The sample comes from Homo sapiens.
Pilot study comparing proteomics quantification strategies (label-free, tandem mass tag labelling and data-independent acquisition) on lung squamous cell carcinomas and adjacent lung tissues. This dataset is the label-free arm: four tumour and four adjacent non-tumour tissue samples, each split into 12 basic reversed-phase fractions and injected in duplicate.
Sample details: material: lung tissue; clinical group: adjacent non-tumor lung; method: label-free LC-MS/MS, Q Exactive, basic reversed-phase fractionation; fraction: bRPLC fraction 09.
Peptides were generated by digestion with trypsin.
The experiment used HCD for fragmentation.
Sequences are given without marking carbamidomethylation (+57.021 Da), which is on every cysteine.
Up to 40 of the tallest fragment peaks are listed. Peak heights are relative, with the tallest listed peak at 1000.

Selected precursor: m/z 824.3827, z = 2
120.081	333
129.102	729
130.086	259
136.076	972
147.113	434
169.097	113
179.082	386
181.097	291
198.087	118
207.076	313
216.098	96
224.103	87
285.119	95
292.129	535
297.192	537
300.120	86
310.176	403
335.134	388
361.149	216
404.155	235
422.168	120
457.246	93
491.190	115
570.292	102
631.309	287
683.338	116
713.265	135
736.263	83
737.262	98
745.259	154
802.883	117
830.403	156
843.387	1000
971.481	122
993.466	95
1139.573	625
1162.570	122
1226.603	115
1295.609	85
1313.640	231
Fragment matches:
* 120.081 = imm(F)
* 129.102 = y1-H2O+
* 130.086 = y1-NH3+
* 136.076 = imm(Y)
* 147.113 = y1+
* 169.097 = internal PA
* 179.082 = a1+
* 198.087 = internal QS-H2O
* 207.076 = b1+
* 216.098 = internal QS
* 297.192 = internal PAK
* 300.120 = internal PDS
* 310.176 = y2+
* 335.134 = b2+
* 404.155 = b3-H2O+
* 422.168 = b3+
* 457.246 = y3+
* 491.190 = b4-H2O+
* 570.292 = y10++
* 631.309 = y5+
* 843.387 = y7+
* 971.481 = y8+
* 1139.573 = y10+
* 1226.603 = y11+
* 1313.640 = y12+
Suggested sequence: (+43.01)-YQSSPAKPDSSFYK [confident]
Modifications: carbamylation on the N-terminus
Molecular formula: C74H106N18O25
Calculated monoisotopic mass: 1646.7577 Da
Error: -4.1 ppm
Organism: Homo sapiens
Measured neutral mass: 1646.751 Da
Residues the ladder does not order: P5-A6, P8-D9